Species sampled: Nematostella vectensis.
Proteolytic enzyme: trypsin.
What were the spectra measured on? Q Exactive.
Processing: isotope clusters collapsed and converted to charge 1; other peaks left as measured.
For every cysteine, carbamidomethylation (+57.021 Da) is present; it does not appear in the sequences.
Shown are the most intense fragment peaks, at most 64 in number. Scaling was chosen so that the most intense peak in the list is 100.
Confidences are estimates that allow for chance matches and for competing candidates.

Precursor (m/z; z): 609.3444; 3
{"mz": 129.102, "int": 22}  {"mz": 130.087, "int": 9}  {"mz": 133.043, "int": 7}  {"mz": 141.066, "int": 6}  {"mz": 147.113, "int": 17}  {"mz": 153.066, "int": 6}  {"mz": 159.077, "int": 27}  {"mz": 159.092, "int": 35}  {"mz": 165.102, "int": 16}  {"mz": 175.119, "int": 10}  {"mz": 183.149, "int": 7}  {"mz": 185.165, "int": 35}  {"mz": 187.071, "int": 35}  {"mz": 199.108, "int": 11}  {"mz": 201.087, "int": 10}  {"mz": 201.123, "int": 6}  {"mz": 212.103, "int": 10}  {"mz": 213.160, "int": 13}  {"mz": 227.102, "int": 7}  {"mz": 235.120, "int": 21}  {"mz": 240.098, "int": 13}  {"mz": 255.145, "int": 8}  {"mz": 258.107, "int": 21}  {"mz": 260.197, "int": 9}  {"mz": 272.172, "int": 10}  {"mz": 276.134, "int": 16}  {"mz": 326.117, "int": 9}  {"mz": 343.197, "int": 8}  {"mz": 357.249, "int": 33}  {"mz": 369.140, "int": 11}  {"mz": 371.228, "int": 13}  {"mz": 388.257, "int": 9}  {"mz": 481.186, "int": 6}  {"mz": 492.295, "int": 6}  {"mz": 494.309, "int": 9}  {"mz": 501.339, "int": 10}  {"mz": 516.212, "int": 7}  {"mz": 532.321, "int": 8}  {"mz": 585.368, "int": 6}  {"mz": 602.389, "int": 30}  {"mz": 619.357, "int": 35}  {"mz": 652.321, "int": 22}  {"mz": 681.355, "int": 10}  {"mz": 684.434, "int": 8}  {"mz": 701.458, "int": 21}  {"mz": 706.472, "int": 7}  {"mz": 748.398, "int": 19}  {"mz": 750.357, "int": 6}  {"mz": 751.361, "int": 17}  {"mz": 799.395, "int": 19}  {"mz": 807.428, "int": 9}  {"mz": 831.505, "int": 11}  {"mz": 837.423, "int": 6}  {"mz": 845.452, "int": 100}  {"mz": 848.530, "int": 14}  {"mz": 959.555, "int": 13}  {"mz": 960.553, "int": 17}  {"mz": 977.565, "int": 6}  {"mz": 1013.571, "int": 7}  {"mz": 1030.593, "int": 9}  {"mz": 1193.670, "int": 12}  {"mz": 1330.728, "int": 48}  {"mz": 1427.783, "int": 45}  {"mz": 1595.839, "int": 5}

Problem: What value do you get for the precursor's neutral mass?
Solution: 1825.011 Da; that is (m/z − 1.00728) times 3.

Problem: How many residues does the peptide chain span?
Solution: It contains 15 residues.

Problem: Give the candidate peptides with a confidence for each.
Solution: VLWPHMDIQVLHPLK 0.99

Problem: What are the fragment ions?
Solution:
| m/z | ion |
|---|---|
| 147.11 | y1 +K |
| 260.20 | y2 +L |
| 357.25 | y3 +P |
| 494.31 | y4 +H |
| 1193.67 | y10 |
| 1330.73 | y11 +H |
| 1427.78 | y12 +P |
| 807.43 | y13²⁺ +W |
| 213.16 | b2 +VL |
| 129.10 | y1-H2O |
| 130.09 | y1-NH3 |
| 1595.84 | y13-H2O |
| 185.17 | a2 |
| 481.19 | internal PHMD |
| 159.09 | imm(W) |

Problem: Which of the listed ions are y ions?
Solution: y1, y2, y3, y4, y10, y11, y12 and y13.

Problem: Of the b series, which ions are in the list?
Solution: b2.

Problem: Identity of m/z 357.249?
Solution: The m/z 357.249 peak is y3, meaning the last 3 residues (PLK), charge 1+.

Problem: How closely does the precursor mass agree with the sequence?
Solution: From the calculated m/z, 609.3430, an error of +2.2 ppm follows.